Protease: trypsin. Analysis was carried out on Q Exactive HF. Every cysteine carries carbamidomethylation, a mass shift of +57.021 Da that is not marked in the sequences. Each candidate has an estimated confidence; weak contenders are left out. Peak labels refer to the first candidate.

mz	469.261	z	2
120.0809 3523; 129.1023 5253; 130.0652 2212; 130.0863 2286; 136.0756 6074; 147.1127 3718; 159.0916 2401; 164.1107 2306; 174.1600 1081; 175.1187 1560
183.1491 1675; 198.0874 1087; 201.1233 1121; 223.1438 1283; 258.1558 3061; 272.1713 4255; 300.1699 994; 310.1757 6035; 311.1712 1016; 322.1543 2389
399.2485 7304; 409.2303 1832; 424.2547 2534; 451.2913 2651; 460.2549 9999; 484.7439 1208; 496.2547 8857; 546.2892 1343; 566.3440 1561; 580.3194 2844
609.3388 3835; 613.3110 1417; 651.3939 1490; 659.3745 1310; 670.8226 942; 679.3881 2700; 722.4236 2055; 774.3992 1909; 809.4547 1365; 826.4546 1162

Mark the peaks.
y1 +K (147.1127), y2 +Y (310.1757), y3 +W (496.2547), y4 +I (609.3388), y5 +L (722.4236), y6 +S (809.4547), y1-H2O (129.1023), y1-NH3 (130.0863), b2-H2O (198.0874), b3-H2O (311.1712), b4-H2O (424.2547), precursor-H2O²⁺ (460.2549), int. SL (201.1233), int. IW (300.1699), immonium Y (136.0756), immonium W (159.0916)

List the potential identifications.
1) QSLIWYK - 99%